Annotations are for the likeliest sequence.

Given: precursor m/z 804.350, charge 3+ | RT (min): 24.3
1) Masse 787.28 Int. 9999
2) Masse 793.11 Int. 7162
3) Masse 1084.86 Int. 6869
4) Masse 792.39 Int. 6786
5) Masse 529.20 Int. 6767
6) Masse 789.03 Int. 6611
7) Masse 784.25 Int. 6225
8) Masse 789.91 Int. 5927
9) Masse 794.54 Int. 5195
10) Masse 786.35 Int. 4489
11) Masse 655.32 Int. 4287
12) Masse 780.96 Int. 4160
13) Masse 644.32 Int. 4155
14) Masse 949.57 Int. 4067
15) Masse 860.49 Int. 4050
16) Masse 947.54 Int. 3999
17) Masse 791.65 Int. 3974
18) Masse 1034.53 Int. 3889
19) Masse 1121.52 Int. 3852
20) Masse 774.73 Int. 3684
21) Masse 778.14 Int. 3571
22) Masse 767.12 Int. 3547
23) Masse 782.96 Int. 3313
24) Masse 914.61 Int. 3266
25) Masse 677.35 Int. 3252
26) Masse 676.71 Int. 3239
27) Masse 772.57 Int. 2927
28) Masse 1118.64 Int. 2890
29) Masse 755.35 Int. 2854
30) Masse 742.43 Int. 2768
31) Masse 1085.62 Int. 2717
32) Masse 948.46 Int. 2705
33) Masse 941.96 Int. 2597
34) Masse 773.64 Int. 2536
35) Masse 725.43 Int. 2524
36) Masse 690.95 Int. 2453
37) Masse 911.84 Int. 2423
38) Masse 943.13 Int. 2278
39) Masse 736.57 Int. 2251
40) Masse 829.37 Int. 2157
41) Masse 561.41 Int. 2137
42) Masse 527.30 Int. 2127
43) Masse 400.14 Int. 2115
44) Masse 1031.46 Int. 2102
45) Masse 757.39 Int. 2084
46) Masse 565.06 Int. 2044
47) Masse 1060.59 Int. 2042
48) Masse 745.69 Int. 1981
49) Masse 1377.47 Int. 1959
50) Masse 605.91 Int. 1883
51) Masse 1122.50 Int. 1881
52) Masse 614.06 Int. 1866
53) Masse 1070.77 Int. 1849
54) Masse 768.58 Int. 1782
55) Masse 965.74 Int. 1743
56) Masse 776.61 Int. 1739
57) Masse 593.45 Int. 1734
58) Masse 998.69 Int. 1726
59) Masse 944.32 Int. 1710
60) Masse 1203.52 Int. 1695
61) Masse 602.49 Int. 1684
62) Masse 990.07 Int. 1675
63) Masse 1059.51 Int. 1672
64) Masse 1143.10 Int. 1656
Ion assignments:
400.14  y3+
527.30  b4+
529.20  y4+
561.41  y10++
593.45  b11-H2O++
602.49  b11++
644.32  y5+
655.32  b5+
676.71  y13++
725.43  y14-H2O++ or b6-NH3+
742.43  b6+
755.35  y6-H2O+
776.61  b15++
791.65  y15++
829.37  b7+
860.49  y7+
941.96  b18++
947.54  y8+
948.46  y8+ iso1
1031.46  a9+
1034.53  y9+
1059.51  b9+
1084.86  b20++
1121.52  y10+
1122.50  y10+ iso1
1203.52  b11+
1377.47  b13+
Interpretation: RQNQQSSS[Formyl]DSGSSSSSEDERPK (0.45); alternatively RQNQQSSSDS[Formyl]GSSSSSEDERPK (0.20); alternatively RQNQQSSSDSGS[Formyl]SSSSEDERPK (0.10); alternatively RQNQQSS[Formyl]SDSGSSSSSEDERPK (0.10)
The doubt is over which residue is modified.
Protein match: Serine/arginine repetitive matrix protein 1 (SRRM1, Q8IYB3)
Location: 487-508

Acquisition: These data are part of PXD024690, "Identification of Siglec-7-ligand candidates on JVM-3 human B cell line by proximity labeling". Species: Homo sapiens. Conditions of this sample: strain: JVM-3; material: cells; treatment: Siglec-7(R124A)-Fc binding-deficient control bait; extract: streptavidin pull-down of proximity-biotinylated proteins. The proteins underwent trypsin digestion. MS instrument: LTQ Orbitrap Elite | fragmentation: CID. MS2 resolution: low (0.5 m/z tolerance).